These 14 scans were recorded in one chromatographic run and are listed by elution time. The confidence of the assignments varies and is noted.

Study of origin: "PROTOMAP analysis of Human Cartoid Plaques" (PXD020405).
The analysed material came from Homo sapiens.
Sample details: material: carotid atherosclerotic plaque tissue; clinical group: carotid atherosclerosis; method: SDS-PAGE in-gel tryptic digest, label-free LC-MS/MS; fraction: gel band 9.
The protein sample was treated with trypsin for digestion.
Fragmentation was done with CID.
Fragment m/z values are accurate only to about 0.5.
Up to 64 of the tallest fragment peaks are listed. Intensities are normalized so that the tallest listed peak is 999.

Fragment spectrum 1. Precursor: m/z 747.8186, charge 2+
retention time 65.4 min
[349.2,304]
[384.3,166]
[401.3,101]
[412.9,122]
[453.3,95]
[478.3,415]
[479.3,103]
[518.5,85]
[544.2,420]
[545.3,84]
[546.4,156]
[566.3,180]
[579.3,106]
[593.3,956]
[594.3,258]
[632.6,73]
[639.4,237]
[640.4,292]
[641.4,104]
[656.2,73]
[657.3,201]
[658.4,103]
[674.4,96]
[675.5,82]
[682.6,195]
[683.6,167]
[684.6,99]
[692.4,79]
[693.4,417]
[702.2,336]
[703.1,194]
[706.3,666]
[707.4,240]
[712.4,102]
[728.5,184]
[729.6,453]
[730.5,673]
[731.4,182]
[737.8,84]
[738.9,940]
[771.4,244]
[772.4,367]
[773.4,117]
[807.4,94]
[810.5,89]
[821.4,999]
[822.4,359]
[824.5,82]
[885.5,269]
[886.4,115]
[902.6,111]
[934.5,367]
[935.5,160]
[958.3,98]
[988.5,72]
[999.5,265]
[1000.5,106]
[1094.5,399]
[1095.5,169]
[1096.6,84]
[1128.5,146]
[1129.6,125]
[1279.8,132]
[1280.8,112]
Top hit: QSGQC[Carbamidomethyl]LDIDEC[Propionamide]R
Match confidence: likely
Other possibilities: none
Annotated peaks: 349.2 (y2), 384.3 (b4-NH3), 401.3 (b4), 478.3 (y3), 479.3 (y3 M+1), 544.2 (b5-NH3), 545.3 (b5-NH3 M+1), 593.3 (y4), 594.3 (y4 M+1), 640.4 (y10++), 656.2 (b6-H2O), 657.3 (b6-NH3), 658.4 (b6-NH3 M+1), 674.4 (b6), 706.3 (y5), 707.4 (y5 M+1), 738.9 (parent-H2O++), 771.4 (b7-H2O), 821.4 (y6), 822.4 (y6 M+1), 885.5 (b8-NH3), 886.4 (b8-NH3 M+1), 902.6 (b8), 934.5 (y7), 935.5 (y7 M+1), 999.5 (b9-H2O), 1000.5 (b9-H2O M+1), 1094.5 (y8), 1095.5 (y8 M+1), 1128.5 (b10-H2O), 1129.6 (b10-H2O M+1)

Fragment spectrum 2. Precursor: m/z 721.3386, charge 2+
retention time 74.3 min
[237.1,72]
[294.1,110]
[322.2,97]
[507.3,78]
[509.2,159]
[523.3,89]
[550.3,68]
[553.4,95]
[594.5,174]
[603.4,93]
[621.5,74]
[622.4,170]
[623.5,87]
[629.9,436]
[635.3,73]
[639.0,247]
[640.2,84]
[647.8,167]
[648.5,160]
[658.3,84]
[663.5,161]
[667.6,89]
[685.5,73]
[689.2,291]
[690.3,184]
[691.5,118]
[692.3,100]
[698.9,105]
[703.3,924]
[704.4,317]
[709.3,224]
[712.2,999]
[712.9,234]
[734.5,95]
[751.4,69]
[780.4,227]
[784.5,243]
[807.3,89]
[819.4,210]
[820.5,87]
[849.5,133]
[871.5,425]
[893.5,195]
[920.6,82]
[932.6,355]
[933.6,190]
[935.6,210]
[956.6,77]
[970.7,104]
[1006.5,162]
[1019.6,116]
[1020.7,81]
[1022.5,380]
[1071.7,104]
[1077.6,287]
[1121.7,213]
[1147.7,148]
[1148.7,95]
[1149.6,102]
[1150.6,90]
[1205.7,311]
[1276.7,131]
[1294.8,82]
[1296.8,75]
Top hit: DQLEAHIQAAQAM[Oxidation]
Match confidence: confident
Other possibilities: none
Annotated peaks: 237.1 (y2), 507.3 (y5), 635.3 (y6), 712.2 (parent-H2O++), 807.3 (b7), 935.6 (b8), 956.6 (y9), 1006.5 (b9), 1077.6 (b10), 1205.7 (b11), 1276.7 (b12)

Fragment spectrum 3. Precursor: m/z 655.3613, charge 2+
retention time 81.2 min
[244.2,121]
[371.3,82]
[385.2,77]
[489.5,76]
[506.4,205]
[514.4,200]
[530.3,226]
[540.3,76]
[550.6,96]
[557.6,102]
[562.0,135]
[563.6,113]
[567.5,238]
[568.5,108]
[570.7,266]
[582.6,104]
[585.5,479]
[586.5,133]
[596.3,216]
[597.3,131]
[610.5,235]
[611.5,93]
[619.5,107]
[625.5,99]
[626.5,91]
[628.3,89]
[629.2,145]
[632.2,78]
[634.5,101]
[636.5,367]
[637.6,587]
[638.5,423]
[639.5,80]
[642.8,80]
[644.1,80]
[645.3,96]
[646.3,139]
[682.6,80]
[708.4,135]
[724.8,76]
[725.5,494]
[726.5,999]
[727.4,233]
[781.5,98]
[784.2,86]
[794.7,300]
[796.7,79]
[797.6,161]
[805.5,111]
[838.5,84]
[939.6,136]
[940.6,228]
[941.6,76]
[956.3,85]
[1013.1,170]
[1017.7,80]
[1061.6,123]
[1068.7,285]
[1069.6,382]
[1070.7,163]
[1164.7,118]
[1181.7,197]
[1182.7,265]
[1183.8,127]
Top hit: KIETIPNGYFK
Match confidence: confident
Other possibilities: none
Annotated peaks: 371.3 (b3), 514.4 (y4), 567.5 (b5-H2O), 568.5 (b5-H2O M+1), 585.5 (b5), 586.5 (b5 M+1), 628.3 (y5), 682.6 (b6), 708.4 (y6-NH3), 725.5 (y6), 796.7 (b7), 838.5 (y7), 939.6 (y8), 1068.7 (y9), 1164.7 (y10-NH3), 1181.7 (y10)

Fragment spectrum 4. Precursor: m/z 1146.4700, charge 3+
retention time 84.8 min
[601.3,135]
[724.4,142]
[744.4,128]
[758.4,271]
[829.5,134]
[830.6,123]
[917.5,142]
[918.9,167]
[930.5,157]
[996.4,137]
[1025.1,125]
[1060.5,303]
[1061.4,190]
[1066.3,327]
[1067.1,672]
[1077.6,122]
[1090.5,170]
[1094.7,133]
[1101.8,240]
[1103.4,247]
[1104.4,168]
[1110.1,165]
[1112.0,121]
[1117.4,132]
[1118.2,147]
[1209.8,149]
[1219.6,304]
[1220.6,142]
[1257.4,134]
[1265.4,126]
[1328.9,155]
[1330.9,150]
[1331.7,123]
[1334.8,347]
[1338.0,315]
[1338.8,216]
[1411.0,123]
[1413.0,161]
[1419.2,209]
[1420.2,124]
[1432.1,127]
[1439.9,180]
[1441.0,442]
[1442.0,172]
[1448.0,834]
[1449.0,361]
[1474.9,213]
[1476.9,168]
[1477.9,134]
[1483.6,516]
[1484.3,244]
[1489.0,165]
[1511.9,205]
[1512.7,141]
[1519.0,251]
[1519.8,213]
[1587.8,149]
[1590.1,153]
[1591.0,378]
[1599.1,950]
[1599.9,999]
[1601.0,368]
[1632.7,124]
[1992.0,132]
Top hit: IQC[Carbamidomethyl]AAGYEQSEHNVC[Carbamidomethyl]QDIDEC[Carbamidomethyl]TAGTHNC[Carbamidomethyl]R[Methyl]
Match confidence: likely
Other possibilities: IQC[Carbamidomethyl]AAGYEQSEHNVC[Carbamidomethyl]QDIDE[Methyl]C[Carbamidomethyl]TAGTHNC[Carbamidomethyl]R, unlikely
Too few site-determining ions to place the modification firmly.
Annotated peaks (best match): 601.3 (b6), 724.4 (y12++), 758.4 (y6), 829.5 (y7), 930.5 (y8), 996.4 (b17++), 1066.3 (y27+++), 1090.5 (y9), 1110.1 (b19++), 1219.6 (y10), 1220.6 (y10 M+1), 1328.9 (y22-H2O++), 1334.8 (y11), 1338.0 (y22++), 1419.2 (y23++), 1448.0 (y24++ or y12), 1483.6 (y25++), 1519.0 (y26++), 1587.8 (b14), 1599.1 (y27++)

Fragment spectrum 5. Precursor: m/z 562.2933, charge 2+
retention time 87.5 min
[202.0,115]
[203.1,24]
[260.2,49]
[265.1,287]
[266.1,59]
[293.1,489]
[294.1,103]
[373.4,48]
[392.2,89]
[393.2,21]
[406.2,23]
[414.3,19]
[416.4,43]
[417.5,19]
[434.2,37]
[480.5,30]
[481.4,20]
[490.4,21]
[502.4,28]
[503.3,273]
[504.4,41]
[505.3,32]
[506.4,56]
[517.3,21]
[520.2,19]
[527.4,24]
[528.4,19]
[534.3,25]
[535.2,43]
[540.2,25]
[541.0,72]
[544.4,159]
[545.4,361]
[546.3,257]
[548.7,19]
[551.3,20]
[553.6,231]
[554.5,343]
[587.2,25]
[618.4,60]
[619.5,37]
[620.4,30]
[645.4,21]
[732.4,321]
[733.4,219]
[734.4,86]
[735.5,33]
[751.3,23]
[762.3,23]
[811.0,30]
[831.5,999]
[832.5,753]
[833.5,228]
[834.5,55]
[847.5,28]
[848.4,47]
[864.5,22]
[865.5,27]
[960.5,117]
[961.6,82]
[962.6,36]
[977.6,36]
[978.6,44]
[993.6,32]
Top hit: ESC[Propionamide]NLFVLK
Match confidence: possible
Other possibilities: none
Annotated peaks: 260.2 (y2), 506.4 (y4), 553.6 (parent-H2O++), 618.4 (b5), 847.5 (b7-NH3), 864.5 (b7), 960.5 (b8-NH3), 961.6 (b8-NH3 M+1)

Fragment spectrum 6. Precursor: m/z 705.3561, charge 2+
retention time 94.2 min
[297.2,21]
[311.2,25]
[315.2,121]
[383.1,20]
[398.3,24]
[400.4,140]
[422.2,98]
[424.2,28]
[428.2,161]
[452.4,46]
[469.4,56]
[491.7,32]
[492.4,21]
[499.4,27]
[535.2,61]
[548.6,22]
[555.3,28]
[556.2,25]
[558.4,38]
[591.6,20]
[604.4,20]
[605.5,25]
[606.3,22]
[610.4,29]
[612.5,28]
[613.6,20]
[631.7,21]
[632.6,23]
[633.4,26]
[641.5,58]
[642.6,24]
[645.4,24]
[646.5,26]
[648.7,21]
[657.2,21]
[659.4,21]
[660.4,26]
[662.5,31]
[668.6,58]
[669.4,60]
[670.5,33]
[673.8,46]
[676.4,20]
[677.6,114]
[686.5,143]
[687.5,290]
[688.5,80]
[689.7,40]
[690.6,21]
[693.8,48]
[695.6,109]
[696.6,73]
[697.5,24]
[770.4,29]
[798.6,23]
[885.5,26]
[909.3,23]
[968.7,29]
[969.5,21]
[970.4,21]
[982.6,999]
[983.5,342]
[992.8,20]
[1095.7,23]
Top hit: ISNIPDEYFK[Formyl]R
Match confidence: likely
Other possibilities: none
Annotated peaks: 297.2 (b3-H2O), 315.2 (b3), 400.4 (a4), 428.2 (b4), 641.5 (y4), 642.6 (y4 M+1), 770.4 (y5), 885.5 (y6), 982.6 (y7), 983.5 (y7 M+1), 1095.7 (y8)

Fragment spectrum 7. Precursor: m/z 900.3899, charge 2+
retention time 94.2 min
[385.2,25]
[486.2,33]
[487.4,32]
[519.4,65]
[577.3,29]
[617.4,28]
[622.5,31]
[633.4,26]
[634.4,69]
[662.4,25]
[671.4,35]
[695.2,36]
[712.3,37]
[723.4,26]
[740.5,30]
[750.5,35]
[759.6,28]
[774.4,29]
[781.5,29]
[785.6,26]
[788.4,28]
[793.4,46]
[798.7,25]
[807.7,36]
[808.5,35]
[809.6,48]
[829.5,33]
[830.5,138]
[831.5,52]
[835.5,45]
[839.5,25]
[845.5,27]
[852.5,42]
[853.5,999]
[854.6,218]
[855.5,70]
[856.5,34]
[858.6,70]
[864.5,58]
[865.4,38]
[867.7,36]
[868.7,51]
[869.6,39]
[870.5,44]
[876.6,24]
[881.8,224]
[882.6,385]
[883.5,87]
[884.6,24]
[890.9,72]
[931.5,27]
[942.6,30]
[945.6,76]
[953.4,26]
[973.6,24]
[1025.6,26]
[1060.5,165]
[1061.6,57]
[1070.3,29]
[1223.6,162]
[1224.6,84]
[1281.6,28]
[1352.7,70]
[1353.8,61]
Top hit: none found

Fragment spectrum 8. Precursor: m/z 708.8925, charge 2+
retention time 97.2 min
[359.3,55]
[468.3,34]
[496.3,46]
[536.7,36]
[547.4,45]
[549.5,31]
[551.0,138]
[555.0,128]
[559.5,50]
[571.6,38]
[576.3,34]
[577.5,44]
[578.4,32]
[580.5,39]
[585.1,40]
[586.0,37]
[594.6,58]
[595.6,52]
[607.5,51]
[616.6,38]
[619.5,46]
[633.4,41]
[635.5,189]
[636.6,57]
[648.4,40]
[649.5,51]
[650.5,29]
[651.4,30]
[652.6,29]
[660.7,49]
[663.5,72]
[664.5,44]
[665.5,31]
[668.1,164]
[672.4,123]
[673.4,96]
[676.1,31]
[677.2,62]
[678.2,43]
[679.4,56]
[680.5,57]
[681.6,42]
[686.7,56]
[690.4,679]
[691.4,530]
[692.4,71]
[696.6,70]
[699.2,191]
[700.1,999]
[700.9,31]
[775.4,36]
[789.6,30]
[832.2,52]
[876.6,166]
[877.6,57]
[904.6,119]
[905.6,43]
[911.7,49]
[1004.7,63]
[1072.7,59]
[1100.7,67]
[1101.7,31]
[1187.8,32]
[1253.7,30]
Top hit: [Formyl]-QTSPVSAM[Oxidation]LVLVK
Match confidence: possible
Other possibilities: QTSPVS[Formyl]AM[Oxidation]LVLVK, unlikely; QTS[Formyl]PVSAM[Oxidation]LVLVK, unlikely
Too few site-determining ions to place the modification firmly.
Annotated peaks (best match): 359.3 (y3), 699.2 (b7), 700.1 (parent-H2O++), 789.6 (y7), 876.6 (y8), 877.6 (y8 M+1), 1072.7 (y10), 1253.7 (b12-NH3)

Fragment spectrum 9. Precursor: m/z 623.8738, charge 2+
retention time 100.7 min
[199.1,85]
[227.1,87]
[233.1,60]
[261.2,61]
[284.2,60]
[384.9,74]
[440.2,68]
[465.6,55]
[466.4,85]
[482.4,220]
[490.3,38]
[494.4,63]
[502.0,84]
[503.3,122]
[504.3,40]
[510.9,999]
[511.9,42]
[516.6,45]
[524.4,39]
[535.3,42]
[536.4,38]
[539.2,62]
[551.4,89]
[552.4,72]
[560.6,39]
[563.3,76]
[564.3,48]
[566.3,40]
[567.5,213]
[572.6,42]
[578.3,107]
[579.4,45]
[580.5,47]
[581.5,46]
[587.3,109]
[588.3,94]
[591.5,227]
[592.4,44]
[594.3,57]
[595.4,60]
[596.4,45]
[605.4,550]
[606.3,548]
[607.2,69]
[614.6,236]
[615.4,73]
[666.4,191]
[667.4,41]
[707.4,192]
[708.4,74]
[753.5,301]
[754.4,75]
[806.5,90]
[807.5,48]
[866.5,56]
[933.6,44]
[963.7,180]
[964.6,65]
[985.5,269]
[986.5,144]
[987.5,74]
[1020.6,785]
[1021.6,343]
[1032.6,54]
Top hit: ILGPLSYS[Formyl]KIK
Match confidence: likely
Other possibilities: ILGPLSYSK[Formyl]IK, unlikely
Too few site-determining ions to place the modification firmly.
Annotated peaks (best match): 199.1 (a2), 227.1 (b2), 284.2 (b3), 466.4 (a5), 482.4 (y8++), 494.4 (b5), 502.0 (y9-H2O++), 503.3 (y4), 504.3 (y4 M+1), 510.9 (y9++), 563.3 (b6-H2O), 567.5 (y10++), 666.4 (y5), 667.4 (y5 M+1), 753.5 (y6), 754.4 (y6 M+1), 866.5 (y7), 963.7 (y8), 964.6 (y8 M+1), 987.5 (b9), 1020.6 (y9), 1021.6 (y9 M+1)

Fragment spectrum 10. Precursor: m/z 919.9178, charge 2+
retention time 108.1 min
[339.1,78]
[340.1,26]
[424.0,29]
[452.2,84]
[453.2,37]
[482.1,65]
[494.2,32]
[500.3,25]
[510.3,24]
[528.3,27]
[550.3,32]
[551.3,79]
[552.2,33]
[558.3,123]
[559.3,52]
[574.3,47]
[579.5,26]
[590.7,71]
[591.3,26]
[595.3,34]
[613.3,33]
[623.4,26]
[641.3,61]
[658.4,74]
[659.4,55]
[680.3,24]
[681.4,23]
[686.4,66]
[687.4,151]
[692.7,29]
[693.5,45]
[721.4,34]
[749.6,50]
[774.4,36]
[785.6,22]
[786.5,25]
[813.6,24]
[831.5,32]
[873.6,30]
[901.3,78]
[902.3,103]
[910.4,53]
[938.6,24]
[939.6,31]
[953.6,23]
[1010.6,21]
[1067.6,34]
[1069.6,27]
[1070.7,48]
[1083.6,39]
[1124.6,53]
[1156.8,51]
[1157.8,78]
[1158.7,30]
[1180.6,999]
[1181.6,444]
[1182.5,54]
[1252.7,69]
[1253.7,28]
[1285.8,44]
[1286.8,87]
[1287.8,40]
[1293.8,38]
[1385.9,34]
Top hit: [Formyl]-ISETSLPPDMYEC[Carbamidomethyl]LR
Match confidence: unlikely
Other possibilities: IS[Formyl]ETSLPPDMYEC[Carbamidomethyl]LR, unlikely
Too few site-determining ions to place the modification firmly.
Annotated peaks (best match): 528.3 (b5-H2O), 641.3 (b6-H2O), 1083.6 (y8), 1180.6 (y9), 1181.6 (y9 M+1)

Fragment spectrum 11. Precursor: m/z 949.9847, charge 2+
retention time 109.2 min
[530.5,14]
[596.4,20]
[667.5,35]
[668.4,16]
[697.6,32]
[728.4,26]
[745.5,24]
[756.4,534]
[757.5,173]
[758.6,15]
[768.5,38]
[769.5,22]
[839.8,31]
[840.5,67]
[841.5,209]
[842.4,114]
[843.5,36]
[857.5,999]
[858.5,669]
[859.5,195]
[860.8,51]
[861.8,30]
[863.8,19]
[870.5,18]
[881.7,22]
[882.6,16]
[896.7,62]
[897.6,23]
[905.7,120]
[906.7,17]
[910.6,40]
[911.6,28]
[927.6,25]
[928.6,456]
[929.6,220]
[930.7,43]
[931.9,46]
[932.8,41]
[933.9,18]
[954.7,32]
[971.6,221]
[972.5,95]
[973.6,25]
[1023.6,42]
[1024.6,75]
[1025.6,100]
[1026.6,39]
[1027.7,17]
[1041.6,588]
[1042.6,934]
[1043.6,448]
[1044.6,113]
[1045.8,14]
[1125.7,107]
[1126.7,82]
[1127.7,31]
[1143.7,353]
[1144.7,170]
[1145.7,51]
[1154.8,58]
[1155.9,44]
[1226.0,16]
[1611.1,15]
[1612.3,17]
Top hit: AC[Carbamidomethyl]LQNSAIIATPEQLQAA
Match confidence: probable
Other possibilities: none
Annotated peaks: 530.5 (y5), 728.4 (b7-NH3), 745.5 (b7), 756.4 (y7), 757.5 (y7 M+1), 841.5 (b8-NH3), 842.4 (b8-NH3 M+1), 857.5 (y8), 910.6 (y9-H2O), 928.6 (y9), 929.6 (y9 M+1), 954.7 (b9-NH3), 971.6 (b9), 972.5 (b9 M+1), 1023.6 (y10-H2O), 1025.6 (b10-NH3), 1026.6 (b10-NH3 M+1), 1041.6 (y10), 1042.6 (b10), 1043.6 (b10 M+1), 1125.7 (b11-H2O), 1143.7 (b11), 1144.7 (b11 M+1), 1154.8 (y11), 1155.9 (y11 M+1)

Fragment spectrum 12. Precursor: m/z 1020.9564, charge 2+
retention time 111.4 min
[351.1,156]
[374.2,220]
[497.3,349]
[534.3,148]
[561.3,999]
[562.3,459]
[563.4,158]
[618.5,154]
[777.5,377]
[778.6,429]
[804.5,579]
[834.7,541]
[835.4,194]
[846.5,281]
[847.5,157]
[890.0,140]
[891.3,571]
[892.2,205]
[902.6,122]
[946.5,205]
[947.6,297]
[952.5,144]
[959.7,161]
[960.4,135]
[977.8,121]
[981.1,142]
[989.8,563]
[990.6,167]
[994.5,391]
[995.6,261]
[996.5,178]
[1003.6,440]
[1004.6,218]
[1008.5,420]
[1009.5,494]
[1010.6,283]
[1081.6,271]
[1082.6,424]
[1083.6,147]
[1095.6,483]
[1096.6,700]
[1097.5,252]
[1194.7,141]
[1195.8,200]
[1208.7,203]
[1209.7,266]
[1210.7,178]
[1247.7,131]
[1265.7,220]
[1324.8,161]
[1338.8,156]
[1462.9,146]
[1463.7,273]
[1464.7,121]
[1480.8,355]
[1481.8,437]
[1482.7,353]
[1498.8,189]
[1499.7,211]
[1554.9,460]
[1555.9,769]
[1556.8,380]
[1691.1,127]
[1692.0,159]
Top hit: MELLGC[Carbamidomethyl]ELSGC[Propionamide]SEPLGM[Oxidation]K
Match confidence: likely
Other possibilities: none
Annotated peaks: 351.1 (y3), 374.2 (b3), 561.3 (y5), 562.3 (y5 M+1), 777.5 (y7), 834.7 (y15++), 891.3 (y16++), 946.5 (b8), 1008.5 (y9), 1095.6 (y10), 1208.7 (y11), 1480.8 (b13), 1554.9 (y14)

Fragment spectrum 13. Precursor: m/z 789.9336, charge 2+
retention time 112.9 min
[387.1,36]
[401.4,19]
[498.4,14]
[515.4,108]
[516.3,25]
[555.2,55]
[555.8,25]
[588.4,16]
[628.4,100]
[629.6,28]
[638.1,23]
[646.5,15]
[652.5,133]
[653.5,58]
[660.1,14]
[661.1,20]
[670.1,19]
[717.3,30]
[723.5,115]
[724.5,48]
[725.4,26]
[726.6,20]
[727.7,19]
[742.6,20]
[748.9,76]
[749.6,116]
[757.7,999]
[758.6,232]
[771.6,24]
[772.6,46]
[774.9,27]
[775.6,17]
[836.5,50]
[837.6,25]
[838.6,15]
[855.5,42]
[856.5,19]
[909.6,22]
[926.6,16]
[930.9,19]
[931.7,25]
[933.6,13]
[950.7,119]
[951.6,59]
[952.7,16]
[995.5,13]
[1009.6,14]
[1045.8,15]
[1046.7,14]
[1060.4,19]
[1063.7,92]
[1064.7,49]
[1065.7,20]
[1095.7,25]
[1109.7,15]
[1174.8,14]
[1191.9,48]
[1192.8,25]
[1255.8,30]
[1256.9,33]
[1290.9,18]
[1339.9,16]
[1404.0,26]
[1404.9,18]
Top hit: QQFKEEKTGTILR isolated at M+1
Match confidence: likely
Other possibilities: ERLTSFTDLQVIR isolated at M+1, unlikely
More than one peptide fits the precursor and some of the fragments.
Annotated peaks (best match): 387.1 (b3-NH3), 515.4 (b4-NH3), 516.3 (b4-NH3 M+1), 652.5 (y11-H2O++), 771.6 (y7-NH3), 1404.0 (b12), 1404.9 (b12 M+1)

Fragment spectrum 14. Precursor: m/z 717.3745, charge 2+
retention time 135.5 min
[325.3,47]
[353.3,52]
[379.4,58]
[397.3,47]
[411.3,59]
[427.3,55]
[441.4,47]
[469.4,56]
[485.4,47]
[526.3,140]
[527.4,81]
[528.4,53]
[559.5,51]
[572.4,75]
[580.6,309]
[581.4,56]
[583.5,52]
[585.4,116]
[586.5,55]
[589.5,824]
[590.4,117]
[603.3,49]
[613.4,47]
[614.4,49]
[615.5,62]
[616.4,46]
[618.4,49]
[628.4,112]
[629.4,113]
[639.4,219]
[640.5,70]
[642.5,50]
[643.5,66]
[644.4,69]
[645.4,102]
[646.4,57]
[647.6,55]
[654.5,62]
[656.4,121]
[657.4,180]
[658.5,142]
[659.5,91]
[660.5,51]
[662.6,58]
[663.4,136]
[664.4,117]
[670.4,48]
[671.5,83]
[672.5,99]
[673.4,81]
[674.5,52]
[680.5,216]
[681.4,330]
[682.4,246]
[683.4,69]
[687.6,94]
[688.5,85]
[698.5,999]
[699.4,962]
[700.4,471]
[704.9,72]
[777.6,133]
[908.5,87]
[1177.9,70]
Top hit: [Formyl]-EVPLNTIIFM[Oxidation]GR
Match confidence: probable
Other possibilities: none
Annotated peaks: 379.4 (y3), 427.3 (y7++), 526.3 (y4), 580.6 (y10-H2O++), 589.5 (y10++), 639.4 (y5), 640.5 (y5 M+1), 654.5 (a6), 777.6 (b7-H2O), 908.5 (b8)